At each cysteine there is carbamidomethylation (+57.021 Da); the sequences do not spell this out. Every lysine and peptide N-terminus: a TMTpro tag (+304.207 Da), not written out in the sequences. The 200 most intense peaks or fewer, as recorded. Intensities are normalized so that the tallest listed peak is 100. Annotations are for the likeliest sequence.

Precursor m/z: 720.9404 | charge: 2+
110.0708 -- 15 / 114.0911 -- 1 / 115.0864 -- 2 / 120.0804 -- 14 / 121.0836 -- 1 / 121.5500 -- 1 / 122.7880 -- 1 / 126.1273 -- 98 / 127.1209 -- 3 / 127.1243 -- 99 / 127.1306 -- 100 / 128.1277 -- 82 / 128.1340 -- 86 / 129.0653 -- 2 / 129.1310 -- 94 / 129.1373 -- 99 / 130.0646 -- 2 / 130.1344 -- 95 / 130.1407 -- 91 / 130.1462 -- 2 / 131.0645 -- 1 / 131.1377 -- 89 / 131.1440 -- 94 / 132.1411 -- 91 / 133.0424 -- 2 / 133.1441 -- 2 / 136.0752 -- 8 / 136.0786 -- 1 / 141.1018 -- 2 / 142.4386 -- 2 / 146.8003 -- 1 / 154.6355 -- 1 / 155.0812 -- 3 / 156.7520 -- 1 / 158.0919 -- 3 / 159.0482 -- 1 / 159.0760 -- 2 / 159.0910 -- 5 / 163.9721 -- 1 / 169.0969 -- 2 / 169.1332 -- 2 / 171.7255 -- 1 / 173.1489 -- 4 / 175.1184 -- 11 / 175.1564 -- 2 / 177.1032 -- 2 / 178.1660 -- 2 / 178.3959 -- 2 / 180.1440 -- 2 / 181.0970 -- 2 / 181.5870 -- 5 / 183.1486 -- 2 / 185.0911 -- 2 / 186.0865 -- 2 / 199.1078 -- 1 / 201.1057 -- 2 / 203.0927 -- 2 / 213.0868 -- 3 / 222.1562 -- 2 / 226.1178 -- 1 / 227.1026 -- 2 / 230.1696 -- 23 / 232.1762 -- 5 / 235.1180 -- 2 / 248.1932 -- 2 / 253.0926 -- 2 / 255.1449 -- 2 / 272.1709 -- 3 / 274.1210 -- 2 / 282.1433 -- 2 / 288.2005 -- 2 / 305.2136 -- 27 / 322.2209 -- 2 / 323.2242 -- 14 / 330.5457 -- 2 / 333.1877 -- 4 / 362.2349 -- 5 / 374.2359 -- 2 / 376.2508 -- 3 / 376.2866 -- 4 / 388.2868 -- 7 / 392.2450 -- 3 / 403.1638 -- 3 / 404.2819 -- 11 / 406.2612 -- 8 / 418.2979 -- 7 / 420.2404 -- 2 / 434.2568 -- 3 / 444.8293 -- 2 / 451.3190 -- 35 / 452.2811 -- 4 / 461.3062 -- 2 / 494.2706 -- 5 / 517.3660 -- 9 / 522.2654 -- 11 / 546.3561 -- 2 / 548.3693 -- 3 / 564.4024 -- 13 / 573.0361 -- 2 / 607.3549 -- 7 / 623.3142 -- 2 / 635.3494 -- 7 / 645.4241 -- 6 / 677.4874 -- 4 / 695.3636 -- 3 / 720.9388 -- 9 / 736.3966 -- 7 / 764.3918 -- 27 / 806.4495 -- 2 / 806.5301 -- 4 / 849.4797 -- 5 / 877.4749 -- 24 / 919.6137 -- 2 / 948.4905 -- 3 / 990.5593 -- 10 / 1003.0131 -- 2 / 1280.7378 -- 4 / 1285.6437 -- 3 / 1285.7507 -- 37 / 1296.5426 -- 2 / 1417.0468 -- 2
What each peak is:
y1+ 451.32
y2+ 564.40
y3+ 677.49
y4+ 806.53
y5+ 919.61
b1+ 362.23
b2+ 522.27
b3+ 635.35
b4+ 764.39
b5+ 877.47
b6+ 990.56
a2+ 494.27
a3+ 607.35
a4+ 736.40
a5+ 849.48
p++ 720.94
CLE internal 403.16
imm C(cam) 133.04
intact tag 305.21
tag reporter 126.13
tag reporter 127.12
tag reporter 127.12
tag reporter 127.13
tag reporter 128.13
tag reporter 128.13
tag reporter 129.13
tag reporter 129.14
tag reporter 130.13
tag reporter 130.14
tag reporter 130.15
tag reporter 131.14
tag reporter 131.14
tag reporter 132.14
tag reporter 133.14
Interpretation: GCLELIK
Conf.: very strong, 99%
Chemical formula: C52[13C]14H115N11[15N]4O17S
Intensity explained: 80%
Backbone bonds with an ion: 6 of 6
Protein match: C-1-tetrahydrofolate synthase, cytoplasmic (Mthfd1, Q922D8)
Location: 151-157
Observed mass: 1439.866 Da
Residues the ladder does not order: none

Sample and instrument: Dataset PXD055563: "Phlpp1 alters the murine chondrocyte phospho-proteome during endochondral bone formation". The sample was obtained from Mus musculus. The peptides result from digestion with trypsin. MS instrument: Orbitrap Fusion Lumos.